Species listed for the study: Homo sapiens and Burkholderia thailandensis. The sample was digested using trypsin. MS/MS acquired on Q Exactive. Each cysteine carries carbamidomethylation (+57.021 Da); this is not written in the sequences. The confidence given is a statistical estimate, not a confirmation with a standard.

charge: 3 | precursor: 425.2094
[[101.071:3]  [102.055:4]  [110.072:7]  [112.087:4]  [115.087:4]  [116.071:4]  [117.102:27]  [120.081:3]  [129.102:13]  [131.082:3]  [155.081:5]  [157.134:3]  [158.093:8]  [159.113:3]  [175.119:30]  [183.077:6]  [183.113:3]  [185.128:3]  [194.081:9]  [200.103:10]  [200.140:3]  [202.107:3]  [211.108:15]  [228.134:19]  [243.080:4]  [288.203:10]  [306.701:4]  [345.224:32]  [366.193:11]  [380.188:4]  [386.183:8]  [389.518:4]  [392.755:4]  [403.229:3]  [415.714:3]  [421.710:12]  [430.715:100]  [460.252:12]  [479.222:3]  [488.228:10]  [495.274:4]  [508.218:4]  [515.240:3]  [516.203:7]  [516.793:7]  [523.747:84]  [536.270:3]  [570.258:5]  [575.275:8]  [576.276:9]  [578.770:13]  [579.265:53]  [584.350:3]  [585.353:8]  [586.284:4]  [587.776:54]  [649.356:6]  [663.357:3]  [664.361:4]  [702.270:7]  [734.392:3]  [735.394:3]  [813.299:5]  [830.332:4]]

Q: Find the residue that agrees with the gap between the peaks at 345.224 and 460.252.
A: The residue matching the gap of 115.028 is aspartate (D), residue mass 115.027.

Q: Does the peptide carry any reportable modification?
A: Modifications to report: none.

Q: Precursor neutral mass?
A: 1272.606 Da, where the mass equals 3 times (m/z − 1.00728).

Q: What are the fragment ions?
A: imm Q = 101.071, imm E = 102.055, imm R-NH3 = 112.087, y1-NH3 = 158.093, y1 = 175.119, int(QA) = 200.103, a2 = 200.140, b2-NH3 = 211.108, b2 = 228.134, y2 = 288.203, y3 = 345.224, y6(2+) = 366.193, y7-H2O(2+) = 421.710, y7(2+) = 430.715, y4 = 460.252, y8-H2O(2+) = 479.222, y8(2+) = 488.228, int(DERD) = 516.203, y9(2+) = 523.747, y5 = 575.275, y10-H2O(2+) = 578.770, y10-NH3(2+) = 579.265, y10(2+) = 587.776

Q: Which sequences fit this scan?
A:
1) VQADERDDGLR, probability 99%

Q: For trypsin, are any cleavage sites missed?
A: Missed after R6; count 1.

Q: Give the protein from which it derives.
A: Small ribosomal subunit protein uS5 (rpsE, Q2SU44, Burkholderia thailandensis), residues 8 to 18.

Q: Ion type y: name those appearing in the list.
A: y1, y2, y3, y4, y5, y6, y7, y8, y9 and y10.

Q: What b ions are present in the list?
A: b2.